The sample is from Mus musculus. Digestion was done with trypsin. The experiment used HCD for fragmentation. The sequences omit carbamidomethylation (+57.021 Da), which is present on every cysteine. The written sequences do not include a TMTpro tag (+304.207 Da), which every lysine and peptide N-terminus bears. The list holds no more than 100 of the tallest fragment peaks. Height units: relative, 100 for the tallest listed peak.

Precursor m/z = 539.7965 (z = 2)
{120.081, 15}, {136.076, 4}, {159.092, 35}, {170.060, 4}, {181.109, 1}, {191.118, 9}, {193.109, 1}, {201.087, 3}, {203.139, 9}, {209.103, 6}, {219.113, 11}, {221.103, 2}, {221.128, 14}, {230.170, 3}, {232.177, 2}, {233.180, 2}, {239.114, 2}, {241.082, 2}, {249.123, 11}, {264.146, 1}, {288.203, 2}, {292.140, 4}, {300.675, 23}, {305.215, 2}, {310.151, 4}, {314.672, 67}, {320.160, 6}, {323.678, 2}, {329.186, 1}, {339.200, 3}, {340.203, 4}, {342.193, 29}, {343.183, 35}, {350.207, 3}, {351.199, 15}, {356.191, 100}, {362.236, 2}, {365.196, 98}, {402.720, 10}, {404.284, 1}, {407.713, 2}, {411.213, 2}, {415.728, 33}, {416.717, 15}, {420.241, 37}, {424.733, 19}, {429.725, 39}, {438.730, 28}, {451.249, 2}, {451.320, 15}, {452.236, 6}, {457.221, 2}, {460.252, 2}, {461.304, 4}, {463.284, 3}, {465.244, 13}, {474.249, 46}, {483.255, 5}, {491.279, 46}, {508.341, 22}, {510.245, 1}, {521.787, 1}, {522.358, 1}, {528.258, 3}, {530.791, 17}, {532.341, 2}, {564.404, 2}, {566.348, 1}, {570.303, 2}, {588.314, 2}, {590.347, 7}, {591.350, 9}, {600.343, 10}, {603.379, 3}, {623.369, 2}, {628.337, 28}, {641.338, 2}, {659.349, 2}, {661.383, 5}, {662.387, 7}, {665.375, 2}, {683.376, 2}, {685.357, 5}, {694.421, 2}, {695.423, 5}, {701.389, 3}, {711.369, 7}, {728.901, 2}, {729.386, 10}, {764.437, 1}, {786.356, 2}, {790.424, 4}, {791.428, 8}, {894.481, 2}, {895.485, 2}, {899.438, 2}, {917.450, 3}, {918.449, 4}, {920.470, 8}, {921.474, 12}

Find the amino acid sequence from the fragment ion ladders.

A neutral mass of 1077.578 Da follows from the precursor at m/z 539.7965 with charge 2+.

From a start of water plus a proton (19.018), the y ions read from the C-terminal end:
y2 203.139: +184.121 = a gap consistent with A + L/I
y3 350.207: +147.068 = F
y5 588.314: +238.107 = a gap consistent with H + T
y6 659.349: +71.035 = A
Delta (MH+ - last y): 419.24 = D with the terminal +304.21

The b series is read from the N-terminus and starts from a proton (1.007):
b1 420.241: +419.234 = D with the terminal +304.21
b2 491.279: +71.038 = A
b3 628.337: +137.058 = H
b4 729.386: +101.049 = T
Delta (MH+ - H2O - last b): 331.19 = a stretch that the mass alone does not identify

That gives DAHTF[gap 184.121]; these steps do not settle the rest.

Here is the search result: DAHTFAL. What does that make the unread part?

AL weighs 184.121, for the gap of 184.121.
Whole peptide: calculated 1077.578 Da, measured 1077.578.

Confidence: 0.95
Assigned peaks: b4-H2O++ (356.191) | b4++ (365.196) | b6++ (474.249) | b2 (491.279) | b5-H2O++ (429.725) | b1 (420.241) | b3 (628.337) | b5++ (438.730) | p-H2O++ (530.791) | imm F (120.081) | int. TF-CO (221.128) | b6-H2O++ (465.244) | int. FA (219.113) | int. TF (249.123) | a3 (600.343) | b4 (729.386) | y2 (203.139) | int. FA-CO (191.118) | b4-H2O (711.369) | int. TFA (320.160) | int. AH (209.103) | int. AHT (310.151) | int. AHT-H2O (292.140) | a2 (463.284) | y3 (350.207) | a4 (701.389) | y6 (659.349) | tag ion (305.215) | int. HT (239.114) | int. AHTF (457.221) | y6-H2O (641.338) | y5-H2O (570.303) | y5 (588.314) | int. HT-H2O (221.103) | int. AH-CO (181.109)